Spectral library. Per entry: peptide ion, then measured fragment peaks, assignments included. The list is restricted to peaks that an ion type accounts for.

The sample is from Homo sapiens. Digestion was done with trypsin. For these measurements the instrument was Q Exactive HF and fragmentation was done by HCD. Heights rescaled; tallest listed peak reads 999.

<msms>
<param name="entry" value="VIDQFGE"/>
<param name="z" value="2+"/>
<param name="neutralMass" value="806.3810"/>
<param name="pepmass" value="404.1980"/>
<m_z>120.081 130.050 148.061 177.103 185.165 187.072 205.081 205.098 213.160 229.119 244.093 248.139 276.135 328.187 334.143 352.151 357.174 391.162 428.252 448.184 456.245</m_z>
<intensity>999 479 594 37 710 311 436 53 478 60 479 38 28 194 32 63 127 102 26 31 153</intensity>
<label>"imm F" "y1-H2O" "y1" "int(FG-CO)" "a2" "y2-H2O" "y2" "int(FG)" "b2" "int(ID)" "int(DQ)" "int(QF-CO)" "int(QF)" "b3" "y3-H2O" "y3" "int(IDQ)" "int(DQF)" "a4" "int(DQFG)" "b4"</label>
</msms>
Match probability: 90%

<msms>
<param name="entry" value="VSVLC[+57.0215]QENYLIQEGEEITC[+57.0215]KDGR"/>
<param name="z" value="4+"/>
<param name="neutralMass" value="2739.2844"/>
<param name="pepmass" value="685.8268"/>
<m_z>133.043 136.075 159.113 187.072 187.108 232.140 242.150 258.109 268.165 286.175 289.096 298.102 316.113 347.166 368.673 399.260 475.261 489.736 532.183 582.768 635.291 638.286 647.289 702.312 702.807 711.318 736.339 767.860 816.393 824.400 849.422 913.405 930.430 978.463 1076.474 1093.496 1164.528 1293.570</m_z>
<intensity>108 999 121 275 231 951 309 263 308 237 180 125 161 184 105 108 117 105 143 347 289 161 445 482 887 409 830 558 125 203 367 111 279 314 142 384 425 401</intensity>
<label>"imm C(cam)" "imm Y" "a2" "int(EG)" "b2" "y2" "int(IQ)" "int(QE)" "b3-H2O" "b3" "int(C[+57.0215]Q)" "int(EGE-H2O)" "int(EGE)" "y3" "y6++" "b4" "y4" "y8++" "int(C[+57.0215]QEN)" "y10++" "y5" "y11-H2O++" "y11++" "y12-H2O++" "y12-NH3++" "y12++" "y6" "y13++" "b7" "y14++" "y7" "b8-NH3" "b8" "y8" "b9-NH3" "b9" "y10" "y11"</label>
</msms>
Match probability: 99%

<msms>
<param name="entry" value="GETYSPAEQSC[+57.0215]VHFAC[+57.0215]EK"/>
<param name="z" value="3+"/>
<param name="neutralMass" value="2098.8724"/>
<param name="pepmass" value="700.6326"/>
<m_z>129.102 130.087 133.043 136.076 141.102 147.113 157.097 159.077 169.097 185.092 187.072 201.087 223.108 237.122 251.103 256.130 258.144 265.118 270.109 276.155 288.120 298.140 352.150 385.171 426.197 436.187 507.225 624.758 654.291 688.787 697.796 733.318 773.339 781.840 791.352 825.359 890.415 1050.431 1137.478 1248.516 1265.530 1394.583 1465.618</m_z>
<intensity>289 155 140 620 304 261 179 607 532 304 999 127 110 919 140 270 143 339 528 161 533 382 164 166 190 446 591 134 693 183 232 272 215 996 746 369 169 222 639 191 234 211 143</intensity>
<label>"y1-H2O" "y1-NH3" "imm C(cam)" "imm Y" "int(PA-CO)" "y1" "int(SP-CO)" "a2" "int(PA)" "int(SP)" "b2" "int(AE)" "int(YS-CO)" "int(TY-CO)" "int(YS)" "int(SPA)" "y2-H2O" "int(TY)" "b3-H2O" "y2" "b3" "int(PAE)" "int(TYS)" "int(SPAE)" "int(PAEQ)" "y3" "y4" "y10-NH3++" "y5" "y11-H2O++" "y11++" "y12++" "y6-H2O" "y13++" "y6" "y14++" "y7" "b10" "y9" "y10-NH3" "y10" "y11" "y12"</label>
</msms>
Match probability: 99%